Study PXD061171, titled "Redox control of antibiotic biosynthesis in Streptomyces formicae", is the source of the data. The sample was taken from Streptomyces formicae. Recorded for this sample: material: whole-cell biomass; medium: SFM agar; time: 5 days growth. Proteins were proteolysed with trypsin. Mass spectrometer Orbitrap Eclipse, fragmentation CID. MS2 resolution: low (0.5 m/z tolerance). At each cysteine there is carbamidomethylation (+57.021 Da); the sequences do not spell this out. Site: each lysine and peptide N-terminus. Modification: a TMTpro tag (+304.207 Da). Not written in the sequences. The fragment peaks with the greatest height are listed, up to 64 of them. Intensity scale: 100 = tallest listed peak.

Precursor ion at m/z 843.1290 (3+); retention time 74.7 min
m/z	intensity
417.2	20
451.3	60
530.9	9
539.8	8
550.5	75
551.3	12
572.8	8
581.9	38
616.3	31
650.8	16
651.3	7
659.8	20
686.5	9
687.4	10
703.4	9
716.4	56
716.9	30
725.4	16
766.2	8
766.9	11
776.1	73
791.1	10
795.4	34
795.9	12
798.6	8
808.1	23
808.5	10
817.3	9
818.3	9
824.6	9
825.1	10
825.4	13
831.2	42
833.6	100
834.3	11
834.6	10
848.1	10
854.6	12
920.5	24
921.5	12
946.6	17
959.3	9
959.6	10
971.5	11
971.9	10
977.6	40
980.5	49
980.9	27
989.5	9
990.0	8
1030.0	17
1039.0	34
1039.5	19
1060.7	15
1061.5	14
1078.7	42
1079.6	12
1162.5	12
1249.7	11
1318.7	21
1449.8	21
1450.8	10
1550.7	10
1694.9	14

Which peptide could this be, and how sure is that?
VDALDGADTSSITGSPSVVK, probability 99%

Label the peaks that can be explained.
[(451.3, "y1"), (550.5, "y2"), (833.6, "y5"), (920.5, "y6"), (977.6, "y7"), (1078.7, "y8"), (539.8, "y8^2+"), (703.4, "b4"), (946.6, "b7"), (1162.5, "b9"), (581.9, "b9^2+"), (1249.7, "b10"), (1449.8, "b12"), (1550.7, "b13"), (776.1, "b13^2+"), (1694.9, "b15"), (848.1, "b15^2+"), (989.5, "b18^2+"), (1039.0, "b19^2+"), (959.6, "y7-18"), (1060.7, "y8-18"), (616.3, "b10-18^2+"), (1318.7, "b11-18"), (659.8, "b11-18^2+"), (716.4, "b12-18^2+"), (766.9, "b13-18^2+"), (795.4, "b14-18^2+"), (980.5, "b18-18^2+"), (551.3, "y2 isotope"), (921.5, "y6 isotope"), (1079.6, "y8 isotope"), (1450.8, "b12 isotope")]